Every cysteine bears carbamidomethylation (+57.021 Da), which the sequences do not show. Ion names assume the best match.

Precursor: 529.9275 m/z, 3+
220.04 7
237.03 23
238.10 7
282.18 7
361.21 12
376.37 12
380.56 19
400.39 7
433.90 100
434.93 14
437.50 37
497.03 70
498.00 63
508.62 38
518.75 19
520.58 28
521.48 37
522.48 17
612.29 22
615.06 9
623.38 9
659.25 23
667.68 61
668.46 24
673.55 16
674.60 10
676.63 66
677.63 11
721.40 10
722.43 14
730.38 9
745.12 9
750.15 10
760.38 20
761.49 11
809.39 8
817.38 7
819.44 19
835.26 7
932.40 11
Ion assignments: 361.21 = y(3) +ITK; 623.38 = y(5) +M[+15.9949]D; 376.37 = y(6)^2 +K; 433.90 = y(7)^2 +D; 612.29 = y(10)^2 +LED; 676.63 = y(11)^2 +Q; 745.12 = y(12)^2 +H; 497.03 = y(12)^3; 237.03 = b(2) +VH; 722.43 = b(6); 721.40 = b(12)^2; 220.04 = b(2)-NH3
Best candidate: VHQLEDDKM[+15.9949]DITK
Reliability: 99%
Molecular formula: C66H110N18O25S | Intensity explained: 39% | Backbone bonds with an ion: 8 of 12 | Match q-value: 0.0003 | Order not shown by the fragments: L4-D6, M9-D10, I11-T12

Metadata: The sample under study is from Homo sapiens. Sample conditions: strain: MCF-7; material: cells; extract: immunoprecipitate, in-gel trypsin digest. The protease used was trypsin. The fragment scans are low resolution (about ±0.5 m/z).